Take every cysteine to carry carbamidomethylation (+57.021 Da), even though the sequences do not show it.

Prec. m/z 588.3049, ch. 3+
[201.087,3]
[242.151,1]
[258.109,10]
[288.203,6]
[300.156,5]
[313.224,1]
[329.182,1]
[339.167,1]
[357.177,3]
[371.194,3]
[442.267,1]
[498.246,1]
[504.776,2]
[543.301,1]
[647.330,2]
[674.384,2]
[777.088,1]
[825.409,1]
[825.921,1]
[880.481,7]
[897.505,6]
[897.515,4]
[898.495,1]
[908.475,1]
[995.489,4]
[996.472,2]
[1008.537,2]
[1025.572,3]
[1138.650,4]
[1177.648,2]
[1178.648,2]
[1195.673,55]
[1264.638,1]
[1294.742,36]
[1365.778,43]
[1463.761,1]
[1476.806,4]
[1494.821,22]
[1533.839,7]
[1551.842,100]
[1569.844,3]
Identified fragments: internal EA 201.087 | internal LQ 242.151 | internal GEA 258.109 | y2 288.203 | b3 300.156 | internal GEAV 357.177 | b4 371.194 | y7++ 498.246 | y4-H3PO4 543.301 | y10++ 647.330 | y14++ 825.409 | y14++ M+1 825.921 | y7-H3PO4 897.505 | y7-H3PO4 M+1 898.495 | y7 995.489 | y8-H3PO4 1025.572 | y9-H3PO4 1138.650 | y10-H3PO4 1195.673 | y11-H3PO4 1294.742 | y12-H3PO4 1365.778 | y12 1463.761 | y13-H3PO4 1494.821 | y14-H3PO4 1551.842
Interpretation: IGEAVGLQPTRWS[Phospho]LR, probability 85% or IGEAVGLQPT[Phospho]RWSLR, probability 15%
Localization is not certain.
Mods: phosphorylation on S13 | Elemental formula: C75H124N23O24P | Bonds covered: 6 of 14 | Species: Homo sapiens | Observed mass: 1761.893 Da | Order not shown by the fragments: G2-E3, G6-Q8, P9-S13, L14-R15

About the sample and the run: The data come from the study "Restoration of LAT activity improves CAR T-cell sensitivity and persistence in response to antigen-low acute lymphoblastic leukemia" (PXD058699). Taxonomy: Homo sapiens. Protease for the digest: trypsin. Instrument = Q Exactive HF-X. Note that fragments of known charge are reported as if singly charged.